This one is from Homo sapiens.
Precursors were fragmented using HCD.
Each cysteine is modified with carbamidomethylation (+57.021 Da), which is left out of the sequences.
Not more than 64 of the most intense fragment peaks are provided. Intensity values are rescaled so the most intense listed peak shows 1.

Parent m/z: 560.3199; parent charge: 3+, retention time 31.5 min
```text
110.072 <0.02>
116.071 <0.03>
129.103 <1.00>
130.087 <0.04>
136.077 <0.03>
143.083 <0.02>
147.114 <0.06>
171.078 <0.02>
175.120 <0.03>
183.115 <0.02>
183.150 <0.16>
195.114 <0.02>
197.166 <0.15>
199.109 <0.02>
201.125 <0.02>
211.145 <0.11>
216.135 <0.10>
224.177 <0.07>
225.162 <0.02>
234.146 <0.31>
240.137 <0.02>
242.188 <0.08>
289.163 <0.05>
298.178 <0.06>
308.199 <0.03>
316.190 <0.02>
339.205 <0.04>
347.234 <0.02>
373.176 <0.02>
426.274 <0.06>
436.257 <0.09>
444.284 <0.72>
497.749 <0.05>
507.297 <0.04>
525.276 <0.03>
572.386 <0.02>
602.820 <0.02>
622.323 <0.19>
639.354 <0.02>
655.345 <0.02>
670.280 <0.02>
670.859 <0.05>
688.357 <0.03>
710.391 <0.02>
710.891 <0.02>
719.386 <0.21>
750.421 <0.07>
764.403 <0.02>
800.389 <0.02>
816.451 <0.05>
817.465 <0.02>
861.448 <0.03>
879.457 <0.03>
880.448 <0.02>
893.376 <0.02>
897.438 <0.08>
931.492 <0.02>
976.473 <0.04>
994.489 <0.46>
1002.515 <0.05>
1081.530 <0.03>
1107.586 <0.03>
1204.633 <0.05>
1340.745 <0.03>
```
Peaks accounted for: 129.103 (y1-H2O); 130.087 (y1-NH3); 147.114 (y1); 216.135 (y2-H2O); 224.177 (b2-H2O); 225.162 (b2-NH3); 234.146 (y2); 242.188 (b2); 298.178 (internal PIS); 308.199 (internal IPP); 339.205 (internal PLQ); 347.234 (y3); 373.176 (internal DKE); 426.274 (y4-H2O); 436.257 (internal PPLQ); 444.284 (y4); 507.297 (internal PPLQA); 622.323 (internal PPLQAD); 670.859 (y12²⁺); 688.357 (y6); 719.386 (y13²⁺); 816.451 (y7); 1002.515 (y9)
Candidates: {"KIPPLQADKEDPISK": "almost certain, 99%"}
Molecular formula: C75H127N19O24
Monoisotopic mass: 1677.9301 Da
Error: +4.6 ppm
Intensity explained: 64%
From protein: Retinoid isomerohydrolase (RPE65, Q16518)
Species: Homo sapiens
Observed mass: 1677.938 Da
Residues whose order the peaks leave open: K1-I2, P4-Q6, A7-D8, E10-D11